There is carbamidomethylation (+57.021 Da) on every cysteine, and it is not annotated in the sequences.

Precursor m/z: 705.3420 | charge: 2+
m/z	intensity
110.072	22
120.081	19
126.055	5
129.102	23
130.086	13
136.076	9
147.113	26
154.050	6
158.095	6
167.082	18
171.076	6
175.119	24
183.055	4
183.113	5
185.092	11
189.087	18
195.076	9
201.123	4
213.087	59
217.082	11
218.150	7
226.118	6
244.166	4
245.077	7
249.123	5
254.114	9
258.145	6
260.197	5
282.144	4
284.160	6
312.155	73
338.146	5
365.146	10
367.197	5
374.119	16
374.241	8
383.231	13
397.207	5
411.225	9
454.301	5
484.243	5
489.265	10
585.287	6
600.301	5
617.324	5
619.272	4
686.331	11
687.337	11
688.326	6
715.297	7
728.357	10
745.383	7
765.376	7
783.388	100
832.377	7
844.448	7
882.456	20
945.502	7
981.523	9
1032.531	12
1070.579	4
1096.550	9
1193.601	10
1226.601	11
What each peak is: 783.39 [y7], 312.16 [internal-PDV], 147.11 [y1], 129.10 [y1-H2O], 882.46 [y8], 189.09 [a2], 130.09 [y1-NH3], 217.08 [b2], 686.33 [y6], 1193.60 [y11], 136.08 [immonium Y], 981.52 [y9], 411.23 [internal-PDVV], 1096.55 [y10], 765.38 [y7-H2O], 585.29 [y5], 397.21 [y3], 484.24 [y4]
Putative peptide: SEPDVVPTTSSYK (secure)
Molecular formula: C61H96N14O24
Precursor error: -1.9 ppm
Intensity explained: 46%
Bonds covered: 10 of 12
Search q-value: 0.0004
Measured neutral mass: 1408.669 Da
Residues whose order the peaks leave open: S1-E2, S11-Y12

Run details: Species in the dataset: Spodoptera frugiperda and Trichoplusia ni. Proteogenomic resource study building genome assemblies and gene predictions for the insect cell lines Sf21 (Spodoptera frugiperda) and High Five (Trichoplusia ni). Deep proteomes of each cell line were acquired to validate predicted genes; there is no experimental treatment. Recorded for this sample: strain: Sf21; material: cells; extract: tryptic peptides, high pH reversed-phase prefractionated; method: MaxQuant Andromeda peak list, HCD FTMS. Proteins were proteolysed with trypsin. The software merged each recognised isotope cluster into one peak at charge 1.